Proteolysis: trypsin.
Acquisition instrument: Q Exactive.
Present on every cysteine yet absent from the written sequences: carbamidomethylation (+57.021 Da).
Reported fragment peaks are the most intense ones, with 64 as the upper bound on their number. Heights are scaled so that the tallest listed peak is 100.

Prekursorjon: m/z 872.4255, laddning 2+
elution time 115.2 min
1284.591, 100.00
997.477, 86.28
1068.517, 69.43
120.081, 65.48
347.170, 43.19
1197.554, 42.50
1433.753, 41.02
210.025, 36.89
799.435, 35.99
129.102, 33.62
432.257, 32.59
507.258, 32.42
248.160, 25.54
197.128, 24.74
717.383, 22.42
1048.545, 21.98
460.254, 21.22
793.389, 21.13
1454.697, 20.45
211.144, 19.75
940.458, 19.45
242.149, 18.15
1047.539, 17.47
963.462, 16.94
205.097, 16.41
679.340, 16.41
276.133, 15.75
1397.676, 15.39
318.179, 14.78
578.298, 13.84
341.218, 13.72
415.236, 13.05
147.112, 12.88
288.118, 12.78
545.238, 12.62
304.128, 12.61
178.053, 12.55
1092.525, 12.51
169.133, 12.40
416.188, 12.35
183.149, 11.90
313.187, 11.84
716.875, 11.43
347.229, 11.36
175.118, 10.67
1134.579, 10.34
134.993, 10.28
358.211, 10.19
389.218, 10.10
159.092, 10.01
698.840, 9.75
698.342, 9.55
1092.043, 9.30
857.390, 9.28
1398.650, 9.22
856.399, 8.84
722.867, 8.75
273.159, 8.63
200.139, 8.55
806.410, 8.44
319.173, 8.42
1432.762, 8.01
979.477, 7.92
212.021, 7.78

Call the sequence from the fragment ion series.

The neutral mass of the precursor (m/z 872.4255, 2+) is 1742.836 Da.

For the y series, read from the C-terminus and start from water plus a proton (19.018):
y1 147.112: +128.094 = K
y2 248.160: +101.048 = T
y3 347.229: +99.069 = V
y4 507.258: +160.029 = C(+57.02)
y5 578.298: +71.040 = A
y6 679.340: +101.042 = T
y7 793.389: +114.049 = N
y8 940.458: +147.069 = F
y9 997.477: +57.019 = G
y10 1068.517: +71.040 = A
y11 1197.554: +129.037 = E
y12 1284.591: +87.037 = S
y13 1397.676: +113.085 = L/I
y14 1454.697: +57.021 = G
Step from the final y ion to the whole peptide (MH+): 289.15 = a gap of unknown composition

From the N-terminus, the b series, with one proton (1.007) as its origin:
b ion 347.170: +346.163 = a gap of unknown composition
b ion 460.254: +113.084 = L/I

These singly charged ions give only part of the sequence: [289.15]GLSEAGFNTACVTK. Each L may be isoleucine.

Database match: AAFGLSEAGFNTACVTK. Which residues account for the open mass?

AAF weighs 289.143, for the gap of 289.15.
Its calculated mass is 1742.830 Da, and the precursor gives 1742.836.

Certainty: 99%
What each peak is: immonium F 120.081 | y1-H2O 129.102 | y1 147.112 | int FG 205.097 | y2 248.160 | int AFG 276.133 | int SEA 288.118 | int FGL 318.179 | b4 347.170 | y3 347.229 | int AFGL 389.218 | a5 432.257 | b5 460.254 | y4 507.258 | y5 578.298 | y6 679.340 | y7 793.389 | y8 940.458 | y9-H2O 979.477 | y9 997.477 | y10 1068.517 | y11 1197.554 | y12 1284.591 | y13 1397.676 | y14 1454.697